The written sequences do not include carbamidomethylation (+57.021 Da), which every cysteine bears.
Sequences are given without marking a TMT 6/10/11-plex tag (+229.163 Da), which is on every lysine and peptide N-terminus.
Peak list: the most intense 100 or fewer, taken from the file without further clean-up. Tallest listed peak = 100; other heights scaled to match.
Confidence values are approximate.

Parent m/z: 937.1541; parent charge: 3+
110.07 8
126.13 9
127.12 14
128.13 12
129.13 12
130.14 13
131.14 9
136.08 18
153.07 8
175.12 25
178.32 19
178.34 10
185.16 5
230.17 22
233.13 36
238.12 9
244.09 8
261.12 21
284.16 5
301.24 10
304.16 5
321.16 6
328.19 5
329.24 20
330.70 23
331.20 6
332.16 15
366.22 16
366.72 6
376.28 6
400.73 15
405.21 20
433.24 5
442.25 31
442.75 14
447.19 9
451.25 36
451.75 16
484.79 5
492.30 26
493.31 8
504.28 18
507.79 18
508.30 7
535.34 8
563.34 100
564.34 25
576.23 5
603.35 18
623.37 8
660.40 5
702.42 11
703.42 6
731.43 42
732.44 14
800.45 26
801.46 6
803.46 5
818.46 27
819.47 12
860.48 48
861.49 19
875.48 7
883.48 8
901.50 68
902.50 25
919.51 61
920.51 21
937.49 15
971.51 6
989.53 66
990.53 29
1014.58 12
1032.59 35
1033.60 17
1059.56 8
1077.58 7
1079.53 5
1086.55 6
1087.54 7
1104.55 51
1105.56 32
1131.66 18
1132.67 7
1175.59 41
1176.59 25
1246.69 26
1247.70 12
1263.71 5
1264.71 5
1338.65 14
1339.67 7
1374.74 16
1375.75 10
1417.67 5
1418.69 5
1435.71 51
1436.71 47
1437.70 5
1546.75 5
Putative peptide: VYAPASTLVDQPYAN(deam)EGTVVVTER
Match confidence: 0.99
Next best: none found
Modifications: deamidation on N15
Theoretical neutral mass: 2808.4384 Da
Error: +0.7 ppm
Share of listed intensity explained: 80%
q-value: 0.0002
Protein: Desmoglein-2 (DSG2, Q14126)
Residues: 967-990
Species: Homo sapiens
Annotation: y1 (175.12), y2 (304.16), y3 (405.21), y4 (504.28), y5 (603.35), y6 (702.42), y7 (803.46), y8 (860.48), y9 (989.53), y10 (1104.55), y11 (1175.59), y12 (1338.65), y13 (1435.71), b1 (329.24), b2 (492.30), b3 (563.34), b4 (660.40), b5 (731.43), b6 (818.46), b7 (919.51), b8 (1032.59), b9 (1131.66), b10 (1246.69), b11 (1374.74), y9-H2O (971.51), y10-H2O (1086.55), y13-NH3 (1418.69), y14-NH3 (1546.75), b6-H2O (800.45), b7-H2O (901.50), b8-H2O (1014.58), a1 (301.24), a3 (535.34), internal-PY-CO (233.13), internal-DQ (244.09), internal-PY (261.12), internal-LVD (328.19), internal-YAP (332.16), internal-PYAN(deam) (447.19), internal-PYAN(deam)E (576.23), imm(Y) (136.08), whole tag (230.17), reporter ion (126.13), reporter ion (127.12), reporter ion (128.13), reporter ion (129.13), reporter ion (130.14), reporter ion (131.14), b2 isotope (493.31), b3 isotope (564.34), y6 isotope (703.42), b5 isotope (732.44), b6-H2O isotope (801.46), b6 isotope (819.47), y8 isotope (861.49), b7-H2O isotope (902.50), b7 isotope (920.51), y9 isotope (990.53), b8 isotope (1033.60), y10-H2O isotope (1087.54), y10 isotope (1105.56), b9 isotope (1132.67), y11 isotope (1176.59), b10 isotope (1247.70), b11 isotope (1375.75), y13 isotope (1436.71), y13 2nd isotope (1437.70)

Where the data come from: Organism of origin: Homo sapiens. Experimental condition: material: cultured cells. The peptides result from digestion with trypsin. How were the spectra acquired? On Orbitrap Fusion Lumos, using HCD.